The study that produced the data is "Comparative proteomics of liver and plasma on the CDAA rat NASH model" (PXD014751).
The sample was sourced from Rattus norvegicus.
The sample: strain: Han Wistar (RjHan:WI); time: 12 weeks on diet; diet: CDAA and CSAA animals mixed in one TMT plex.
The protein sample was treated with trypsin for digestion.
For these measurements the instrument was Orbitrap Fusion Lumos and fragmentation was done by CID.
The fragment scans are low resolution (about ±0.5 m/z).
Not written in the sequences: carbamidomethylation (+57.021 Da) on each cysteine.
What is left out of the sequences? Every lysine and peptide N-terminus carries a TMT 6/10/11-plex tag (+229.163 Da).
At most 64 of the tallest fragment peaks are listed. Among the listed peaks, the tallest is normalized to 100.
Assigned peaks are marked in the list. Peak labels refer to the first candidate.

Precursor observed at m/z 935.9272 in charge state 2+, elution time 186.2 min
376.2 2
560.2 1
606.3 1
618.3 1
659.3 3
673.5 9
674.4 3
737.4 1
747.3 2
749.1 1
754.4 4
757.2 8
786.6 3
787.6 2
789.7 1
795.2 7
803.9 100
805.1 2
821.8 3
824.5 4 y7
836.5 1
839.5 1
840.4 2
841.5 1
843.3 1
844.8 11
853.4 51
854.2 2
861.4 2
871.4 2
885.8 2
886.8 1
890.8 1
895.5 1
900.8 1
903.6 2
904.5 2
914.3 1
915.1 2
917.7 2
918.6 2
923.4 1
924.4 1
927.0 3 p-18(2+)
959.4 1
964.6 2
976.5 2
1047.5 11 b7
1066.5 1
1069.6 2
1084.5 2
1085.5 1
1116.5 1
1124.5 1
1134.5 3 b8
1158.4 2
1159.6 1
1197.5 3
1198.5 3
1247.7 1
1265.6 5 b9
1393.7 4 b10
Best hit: EMQENDASMQNVVF
Reliability: 90%
Lower-ranked matches: none close
Theoretical neutral mass: 1869.8440 Da | Intensity explained: 10% | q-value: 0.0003 | Neutral mass: 1869.840 Da | Termini: one end was not made by the enzyme | Order not shown by the fragments: E1-A7, N11-F14